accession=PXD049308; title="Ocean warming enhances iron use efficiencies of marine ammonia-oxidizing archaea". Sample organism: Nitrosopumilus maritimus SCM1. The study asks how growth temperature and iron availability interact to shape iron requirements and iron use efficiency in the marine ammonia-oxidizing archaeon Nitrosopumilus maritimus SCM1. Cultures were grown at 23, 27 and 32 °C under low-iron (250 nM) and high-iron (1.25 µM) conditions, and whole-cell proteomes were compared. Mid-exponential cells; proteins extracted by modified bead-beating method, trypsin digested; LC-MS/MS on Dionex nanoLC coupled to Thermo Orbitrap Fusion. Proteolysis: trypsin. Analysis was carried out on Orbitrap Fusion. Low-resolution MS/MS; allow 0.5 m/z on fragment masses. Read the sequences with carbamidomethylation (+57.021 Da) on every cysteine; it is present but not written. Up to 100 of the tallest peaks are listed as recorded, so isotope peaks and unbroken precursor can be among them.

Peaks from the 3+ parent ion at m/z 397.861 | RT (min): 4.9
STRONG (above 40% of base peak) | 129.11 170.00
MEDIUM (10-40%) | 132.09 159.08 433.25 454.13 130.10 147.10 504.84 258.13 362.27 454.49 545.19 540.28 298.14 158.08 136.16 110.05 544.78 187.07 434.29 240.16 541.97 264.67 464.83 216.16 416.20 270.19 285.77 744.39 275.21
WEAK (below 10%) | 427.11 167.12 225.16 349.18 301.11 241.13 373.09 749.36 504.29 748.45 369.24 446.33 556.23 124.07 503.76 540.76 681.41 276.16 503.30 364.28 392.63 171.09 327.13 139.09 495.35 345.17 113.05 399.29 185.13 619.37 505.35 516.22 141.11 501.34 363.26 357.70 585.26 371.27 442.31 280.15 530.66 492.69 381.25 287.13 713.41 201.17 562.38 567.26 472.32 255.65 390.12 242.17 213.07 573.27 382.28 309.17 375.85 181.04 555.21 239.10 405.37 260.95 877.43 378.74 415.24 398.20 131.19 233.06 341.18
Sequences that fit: {"WKEEGEASQK": "99%"}
Mods: none | Theoretical neutral mass: 1190.5568 Da | Share of listed intensity explained: 31% | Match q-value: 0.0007 | Organism: Nitrosopumilus maritimus | Measured neutral mass: 1190.561 Da
Identified fragments:
147.10 → y1
275.21 → y2
362.27 → y3
433.25 → y4
562.38 → y5
619.37 → y6
748.45 → y7
877.43 → y8
503.30 → y9++
158.08 → b2++
573.27 → b4
129.11 → y1-H2O
258.13 → y2-NH3
415.24 → y4-H2O
298.14 → b2-NH3
427.11 → b3-NH3
556.23 → b4-NH3
159.08 → Imm-W
363.26 → y3 isotope
434.29 → y4 isotope